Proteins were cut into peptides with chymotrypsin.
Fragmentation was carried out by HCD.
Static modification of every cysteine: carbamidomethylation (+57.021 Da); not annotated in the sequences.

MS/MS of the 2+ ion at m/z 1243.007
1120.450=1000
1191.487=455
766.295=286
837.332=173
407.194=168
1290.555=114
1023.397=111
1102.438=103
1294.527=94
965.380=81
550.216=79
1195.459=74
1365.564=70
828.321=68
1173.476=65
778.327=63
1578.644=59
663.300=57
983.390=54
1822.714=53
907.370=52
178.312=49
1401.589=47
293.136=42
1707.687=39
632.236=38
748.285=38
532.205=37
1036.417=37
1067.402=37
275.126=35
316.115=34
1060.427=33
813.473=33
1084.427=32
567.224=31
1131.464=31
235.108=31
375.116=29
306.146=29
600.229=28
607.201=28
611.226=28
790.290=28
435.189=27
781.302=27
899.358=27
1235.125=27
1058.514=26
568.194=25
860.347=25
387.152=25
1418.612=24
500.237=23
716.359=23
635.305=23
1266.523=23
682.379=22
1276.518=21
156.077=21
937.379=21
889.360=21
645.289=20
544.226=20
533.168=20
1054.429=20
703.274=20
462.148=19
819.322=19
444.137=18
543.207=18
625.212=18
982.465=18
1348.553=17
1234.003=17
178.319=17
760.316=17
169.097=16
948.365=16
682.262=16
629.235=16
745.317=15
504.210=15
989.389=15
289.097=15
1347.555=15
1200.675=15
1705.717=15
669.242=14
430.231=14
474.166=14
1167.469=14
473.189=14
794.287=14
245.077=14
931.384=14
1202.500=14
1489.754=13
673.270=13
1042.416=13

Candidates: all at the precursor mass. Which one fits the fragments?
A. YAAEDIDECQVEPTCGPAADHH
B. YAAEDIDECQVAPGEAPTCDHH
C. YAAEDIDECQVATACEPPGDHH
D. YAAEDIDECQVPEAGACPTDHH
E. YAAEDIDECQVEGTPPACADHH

B
Matched ions (b and y): 19 for A, 25 for B, 21 for C, 21 for D and 18 for E.

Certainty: 0.99
Fragment ions: 156.077 = y1; 169.097 = int. AP; 235.108 = b2; 245.077 = int. ED; 275.126 = y2-H2O; 289.097 = int. CQ; 293.136 = y2; 306.146 = b3; 316.115 = int. AED; 387.152 = int. AAED; 407.194 = a4; 435.189 = b4; 473.189 = int. EDID; 474.166 = int. PTCD; 532.205 = b5-H2O; 533.168 = int. DECQ; 550.216 = b5; 568.194 = y4; 611.226 = int. PTCDH; 635.305 = a6; 645.289 = b6-H2O; 663.300 = b6; 669.242 = y5; 748.285 = y6-H2O; 760.316 = b7-H2O; 766.295 = y6; 778.327 = b7; 819.322 = y7-H2O; 837.332 = y7; 889.360 = b8-H2O; 907.370 = b8; 948.365 = y8-H2O; 1023.397 = y9; 1067.402 = b9; 1102.438 = y10-H2O; 1120.450 = y10; 1167.469 = a10; 1173.476 = y11-H2O; 1191.487 = y11; 1195.459 = b10; 1234.003 = parent-H2O 2+; 1276.518 = b11-H2O; 1290.555 = y12; 1294.527 = b11; 1347.555 = b12-H2O; 1348.553 = b12-H2O M+1; 1365.564 = b12; 1401.589 = y13-NH3; 1418.612 = y13; 1578.644 = y14; 1707.687 = y15; 1822.714 = y16